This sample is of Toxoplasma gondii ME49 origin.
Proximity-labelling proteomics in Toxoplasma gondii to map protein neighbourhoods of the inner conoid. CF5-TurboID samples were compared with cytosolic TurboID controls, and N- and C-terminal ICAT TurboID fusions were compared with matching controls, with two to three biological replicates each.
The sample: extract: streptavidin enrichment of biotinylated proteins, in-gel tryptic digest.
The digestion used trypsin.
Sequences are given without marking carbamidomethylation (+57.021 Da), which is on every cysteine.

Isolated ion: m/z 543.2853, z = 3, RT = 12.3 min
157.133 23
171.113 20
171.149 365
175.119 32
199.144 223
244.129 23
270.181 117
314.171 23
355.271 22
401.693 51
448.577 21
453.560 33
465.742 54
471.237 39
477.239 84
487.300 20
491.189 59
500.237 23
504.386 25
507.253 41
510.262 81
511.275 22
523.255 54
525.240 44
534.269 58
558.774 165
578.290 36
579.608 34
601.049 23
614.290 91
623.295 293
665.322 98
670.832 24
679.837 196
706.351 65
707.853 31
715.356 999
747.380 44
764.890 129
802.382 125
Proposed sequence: VVALEADKHSASSASR (almost certain, 99%)
Modifications: none
Chemical formula: C67H114N22O25
Precursor error: +0.9 ppm
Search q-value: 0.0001
Protein match: CW-type domain-containing protein (TGME49_244120, S8FA60)
Protein positions: 1026-1041
Species: Toxoplasma gondii
Precursor neutral mass: 1626.834 Da
Order not fixed by the main ion series: S12-S15
Fragment ions:
157.133 23 none
171.113 20 VA internal
171.149 365 a2
175.119 32 y1
199.144 223 b2
244.129 23 DK internal
270.181 117 b3
314.171 23 ALE internal
355.271 22 none
401.693 51 y8(2+)
448.577 21 none
453.560 33 y13(3+)
465.742 54 y9(2+)
471.237 39 none
477.239 84 y14(3+)
487.300 20 none
491.189 59 none
500.237 23 none
504.386 25 none
507.253 41 y5
510.262 81 y15(3+)
511.275 22 none
523.255 54 y10(2+)
525.240 44 none
534.269 58 none
558.774 165 y11(2+)
578.290 36 y6
579.608 34 none
601.049 23 none
614.290 91 y12-H2O(2+)
623.295 293 y12(2+)
665.322 98 y7
670.832 24 y13-H2O(2+)
679.837 196 y13(2+)
706.351 65 y14-H2O(2+)
707.853 31 none
715.356 999 y14(2+)
747.380 44 none
764.890 129 y15(2+)
802.382 125 y8